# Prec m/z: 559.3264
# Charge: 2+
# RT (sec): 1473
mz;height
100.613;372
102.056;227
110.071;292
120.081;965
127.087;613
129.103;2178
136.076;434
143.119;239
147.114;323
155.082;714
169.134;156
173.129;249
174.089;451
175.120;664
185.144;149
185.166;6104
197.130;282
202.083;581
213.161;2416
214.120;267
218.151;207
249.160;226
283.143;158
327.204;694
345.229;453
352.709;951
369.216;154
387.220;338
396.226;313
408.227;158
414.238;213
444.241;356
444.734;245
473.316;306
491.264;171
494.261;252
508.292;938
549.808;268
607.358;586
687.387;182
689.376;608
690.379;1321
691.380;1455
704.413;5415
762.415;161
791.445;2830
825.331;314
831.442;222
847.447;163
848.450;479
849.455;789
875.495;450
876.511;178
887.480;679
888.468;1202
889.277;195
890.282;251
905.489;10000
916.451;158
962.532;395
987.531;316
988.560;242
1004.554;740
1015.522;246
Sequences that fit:
* LVNSPVYGLR - 99%
Modifications: none; Calculated mass: 1116.6291 Da; Precursor error: +8.1 ppm; Precursor neutral mass: 1116.638 Da; Order taken from the database: G8-L9
Peak annotations:
  136.076 Y immonium
  169.134 int(PV-CO)
  174.089 int(NS-CO)
  175.120 y1
  185.166 a2
  197.130 int(PV)
  202.083 int(NS)
  213.161 b2
  214.120 int(VN)
  327.204 b3
  345.229 y3
  352.709 y6^2
  387.220 y7-H2O^2
  396.226 y7^2
  414.238 b4
  444.241 y8-H2O^2
  444.734 y8-NH3^2
  491.264 y4-NH3
  494.261 b5-NH3
  508.292 y4
  607.358 y5
  687.387 y6-NH3
  704.413 y6
  791.445 y7
  887.480 y8-H2O
  888.468 y8-NH3
  905.489 y8
  987.531 y9-NH3
  1004.554 y9

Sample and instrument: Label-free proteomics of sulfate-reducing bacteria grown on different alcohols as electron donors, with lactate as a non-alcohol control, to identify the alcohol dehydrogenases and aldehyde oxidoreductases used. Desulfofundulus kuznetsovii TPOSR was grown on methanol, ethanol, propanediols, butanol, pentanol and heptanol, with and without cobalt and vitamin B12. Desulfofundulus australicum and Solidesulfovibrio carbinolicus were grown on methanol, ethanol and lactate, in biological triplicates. Recorded for this sample: material: cells; genotype: wild type; treatment: electron donor: methanol; dose: 20 mM; medium: sulfate basal medium with cobalt and vitamin B12; time: mid-exponential phase. The sample was digested using trypsin. How were the spectra acquired? On Orbitrap Exploris 480, using HCD.